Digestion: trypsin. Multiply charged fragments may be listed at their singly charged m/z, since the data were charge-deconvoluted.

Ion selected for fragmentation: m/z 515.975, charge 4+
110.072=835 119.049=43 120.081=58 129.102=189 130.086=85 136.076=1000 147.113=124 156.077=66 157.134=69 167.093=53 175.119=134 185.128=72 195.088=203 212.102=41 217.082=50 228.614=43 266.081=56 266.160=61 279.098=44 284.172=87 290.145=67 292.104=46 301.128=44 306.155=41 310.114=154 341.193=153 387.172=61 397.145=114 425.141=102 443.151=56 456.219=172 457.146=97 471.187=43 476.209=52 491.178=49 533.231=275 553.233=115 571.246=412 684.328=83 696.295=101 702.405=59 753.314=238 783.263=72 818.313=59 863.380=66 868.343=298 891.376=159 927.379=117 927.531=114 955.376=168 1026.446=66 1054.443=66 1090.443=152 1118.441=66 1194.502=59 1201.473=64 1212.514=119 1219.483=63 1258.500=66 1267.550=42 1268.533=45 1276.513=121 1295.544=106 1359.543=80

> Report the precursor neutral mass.
The expression (m/z − 1.00728) × 4 evaluates to 2059.871 Da.

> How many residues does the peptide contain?
18 residues.

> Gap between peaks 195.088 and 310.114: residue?
Observed 115.026, residue mass 115.027, matched to aspartate (D).

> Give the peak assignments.
147.11 → y1 +K
284.17 → y2 +H
341.19 → y3 +G
456.22 → y4 +D
228.61 → y4++
571.25 → y5 +D
684.33 → y6 +L
195.09 → b2 +HG
310.11 → b3 +D
457.15 → b4 +M[Oxidation]
818.31 → b7 +LTM[Oxidation]
955.38 → b8 +H
1118.44 → b9 +Y
1219.48 → b10 +T
1276.51 → b11 +G
129.10 → y1-H2O
130.09 → y1-NH3
266.16 → y2-H2O
553.23 → y5-H2O
292.10 → b3-H2O
891.38 → b8-CH4SO
1054.44 → b9-CH4SO
1201.47 → b10-H2O
1212.51 → b11-CH4SO
1258.50 → b11-H2O
1359.54 → b12-H2O
167.09 → a2
927.38 → a8
1090.44 → a9
301.13 → internal-HY
425.14 → internal-DDGH
110.07 → Imm-H
136.08 → Imm-Y

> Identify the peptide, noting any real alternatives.
HGDM[Oxidation]LTM[Oxidation]HYTGTLDDGHK
Posterior probability: 99%
Could also be: none

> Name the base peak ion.
The peak at m/z 136.076 belongs to Imm-Y, i.e. the immonium ion of tyrosine.

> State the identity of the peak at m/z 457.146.
Peak at m/z 457.146, assigned b4: the first 4 residues (HGDM), charge 1+.